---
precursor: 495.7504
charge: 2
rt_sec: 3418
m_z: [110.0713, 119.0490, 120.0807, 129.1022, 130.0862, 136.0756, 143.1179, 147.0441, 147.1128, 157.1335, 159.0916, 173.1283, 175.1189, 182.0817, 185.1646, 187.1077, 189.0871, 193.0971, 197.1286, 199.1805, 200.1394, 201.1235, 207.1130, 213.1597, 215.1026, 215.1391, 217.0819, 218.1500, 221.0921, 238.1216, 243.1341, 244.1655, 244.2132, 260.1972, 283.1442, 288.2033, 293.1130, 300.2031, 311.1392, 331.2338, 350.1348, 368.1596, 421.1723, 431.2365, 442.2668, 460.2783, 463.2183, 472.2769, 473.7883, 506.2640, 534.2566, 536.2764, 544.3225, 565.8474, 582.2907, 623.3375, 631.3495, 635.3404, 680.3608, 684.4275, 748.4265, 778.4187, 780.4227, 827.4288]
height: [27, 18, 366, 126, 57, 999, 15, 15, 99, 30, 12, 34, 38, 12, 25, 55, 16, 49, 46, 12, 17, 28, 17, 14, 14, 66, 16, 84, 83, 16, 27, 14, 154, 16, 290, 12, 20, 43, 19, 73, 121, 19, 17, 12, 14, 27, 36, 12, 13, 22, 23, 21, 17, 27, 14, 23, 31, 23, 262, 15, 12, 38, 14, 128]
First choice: YFGYELAK
Assignment confidence: confident, 99%
PTMs: none; Elemental formula: C49H67N9O13; Theoretical neutral mass: 989.4858 Da; Mass error: +0.4 ppm; Intensity explained: 76%; Bonds covered: 7 of 7; Residues whose order the peaks leave open: none
Peak labels: y1+ 147.1128 | y2+ 218.1500 | y3+ 331.2338 | y4+ 460.2783 | y5+ 623.3375 | y6+ 680.3608 | y7+ 827.4288 | b2+ 311.1392 | b3+ 368.1596 | y1-H2O+ 129.1022 | y1-NH3+ 130.0862 | y2-H2O+ 200.1394 | y2-NH3+ 201.1235 | y4-H2O+ 442.2668 | a2+ 283.1442 | int(GY-CO) 193.0971 | int(EL-CO) 215.1391 | int(GY) 221.0921 | int(EL) 243.1341 | int(YE) 293.1130 | int(GYE) 350.1348 | int(GYEL) 463.2183 | Imm-F 120.0807 | Imm-Y 136.0756

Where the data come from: Sample: Entamoeba histolytica HM-1:IMSS. Conditions of this sample: strain: HM-1:IMSS; material: trophozoites; genotype: HA-EhRacM overexpression; treatment: DSP crosslinking; medium: BIS medium; extract: anti-HA co-immunoprecipitation eluate. The digest was prepared with trypsin. Acquisition instrument: Orbitrap Fusion Lumos.